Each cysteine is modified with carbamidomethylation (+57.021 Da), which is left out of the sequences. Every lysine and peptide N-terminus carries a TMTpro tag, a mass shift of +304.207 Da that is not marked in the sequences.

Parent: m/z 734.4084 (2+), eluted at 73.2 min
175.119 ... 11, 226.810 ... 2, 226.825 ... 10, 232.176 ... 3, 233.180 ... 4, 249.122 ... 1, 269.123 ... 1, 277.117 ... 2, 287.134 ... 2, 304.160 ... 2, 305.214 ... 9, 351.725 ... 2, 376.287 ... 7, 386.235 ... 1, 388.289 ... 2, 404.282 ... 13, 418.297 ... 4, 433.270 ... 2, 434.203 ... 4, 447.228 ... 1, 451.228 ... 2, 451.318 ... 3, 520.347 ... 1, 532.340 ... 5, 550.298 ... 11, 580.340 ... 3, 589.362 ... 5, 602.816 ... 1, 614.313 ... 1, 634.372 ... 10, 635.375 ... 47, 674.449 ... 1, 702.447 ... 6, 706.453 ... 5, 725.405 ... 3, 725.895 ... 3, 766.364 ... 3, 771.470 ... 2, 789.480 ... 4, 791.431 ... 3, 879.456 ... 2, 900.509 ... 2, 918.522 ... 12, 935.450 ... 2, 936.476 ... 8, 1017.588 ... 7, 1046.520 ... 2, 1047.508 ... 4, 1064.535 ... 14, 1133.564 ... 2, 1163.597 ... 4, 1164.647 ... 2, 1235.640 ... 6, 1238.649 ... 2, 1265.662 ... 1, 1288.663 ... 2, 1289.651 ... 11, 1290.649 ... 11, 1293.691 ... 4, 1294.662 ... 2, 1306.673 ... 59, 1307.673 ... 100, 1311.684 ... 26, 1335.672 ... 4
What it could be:
* VQGLSEVFER: 99%
Molecular formula: C59[13C]7H107N15[15N]2O20
Theoretical neutral mass: 1466.8054 Da
Precursor error: -2.1 ppm
Peak annotations: y1 (175.119); y2 (304.160); y3 (451.228); y4 (550.298); y6 (766.364); y7 (879.456); y8 (936.476); y9 (1064.535); b1 (404.282); b2 (532.340); b3 (589.362); b4 (702.447); b5 (789.480); b6 (918.522); b7 (1017.588); b8 (1164.647); b9 (1293.691); y2-17 (287.134); y3-17 (434.203); y9-18 (1046.520); y9-17 (1047.508); b5-18 (771.470); b6-18 (900.509); a1 (376.287); a4 (674.449); prec-18^2 (725.405); prec-17^2 (725.895); tag ion (305.214)

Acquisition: Digest: trypsin. Run on Orbitrap Fusion Lumos.